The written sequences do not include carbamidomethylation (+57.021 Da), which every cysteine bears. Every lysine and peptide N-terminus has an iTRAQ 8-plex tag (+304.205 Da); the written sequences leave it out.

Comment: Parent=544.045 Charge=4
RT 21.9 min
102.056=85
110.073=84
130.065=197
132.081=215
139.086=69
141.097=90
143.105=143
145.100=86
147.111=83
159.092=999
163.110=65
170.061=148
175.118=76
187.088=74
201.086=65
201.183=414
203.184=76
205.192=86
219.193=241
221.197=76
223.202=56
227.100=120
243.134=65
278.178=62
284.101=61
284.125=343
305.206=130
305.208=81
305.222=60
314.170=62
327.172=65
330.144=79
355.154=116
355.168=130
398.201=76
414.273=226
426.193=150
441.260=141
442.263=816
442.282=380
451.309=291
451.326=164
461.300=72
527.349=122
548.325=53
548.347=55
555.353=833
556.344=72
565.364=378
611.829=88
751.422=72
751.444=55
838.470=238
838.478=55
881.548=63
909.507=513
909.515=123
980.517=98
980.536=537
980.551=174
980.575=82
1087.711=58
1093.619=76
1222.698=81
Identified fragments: 451.326 = y1 +K, 565.364 = y2 +N, 751.444 = y3 +W, 442.263 = b1 +H, 555.353 = b2 +I, 278.178 = b2 2+, 838.470 = b5 +PEG, 909.507 = b6 +A, 980.551 = b7 +A, 1093.619 = b8 +L, 1222.698 = b9 +E, 611.829 = b9 2+, 548.325 = y2-NH3, 414.273 = a1, 527.349 = a2, 201.086 = internal EA, 227.100 = internal PE, 243.134 = internal LE, 284.125 = internal PEG, 314.170 = internal ALE, 355.154 = internal PEGA, 426.193 = internal PEGAA, 102.056 = E immonium, 110.073 = H immonium, 159.092 = W immonium, 305.208 = cleaved tag
Top candidate: HIPEGAALEAEWNK
Confidence: high, 99%
Modified residues: only the fixed ones
Formula: C84[13C]14H153N25[15N]2O28
Explained intensity: 55%
Backbone bonds with an ion: 10 of 13
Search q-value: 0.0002
Measured neutral mass: 2172.151 Da
Order taken from the database: P3-G5, A10-E11

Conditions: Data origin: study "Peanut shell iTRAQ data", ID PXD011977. The origin of the sample is Arachis hypogaea. Sample conditions: run type: fraction series; material: shell; extract: high-pH reversed-phase peptide fraction; itraq channels: mixed treatment conditions. The protein sample was treated with trypsin for digestion. Acquisition was done on TripleTOF 5600.